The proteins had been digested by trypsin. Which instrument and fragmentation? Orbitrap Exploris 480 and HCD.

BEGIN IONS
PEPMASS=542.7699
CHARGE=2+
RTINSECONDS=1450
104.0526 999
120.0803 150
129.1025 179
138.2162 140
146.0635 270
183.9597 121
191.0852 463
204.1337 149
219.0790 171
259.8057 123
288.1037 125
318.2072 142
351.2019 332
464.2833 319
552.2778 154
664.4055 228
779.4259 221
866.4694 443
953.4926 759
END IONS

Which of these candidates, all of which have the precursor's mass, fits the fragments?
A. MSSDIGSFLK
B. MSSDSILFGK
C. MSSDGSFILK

Option B. Compare the matched b and y ions: 5 for A, 8 for B and 5 for C.

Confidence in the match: 99%
Fragment ions:
104.0526  imm(M)
120.0803  imm(F)
129.1025  y1-H2O
191.0852  a2
204.1337  y2
219.0790  b2
288.1037  b3-H2O
351.2019  y3
464.2833  y4
664.4055  y6
779.4259  y7
866.4694  y8
953.4926  y9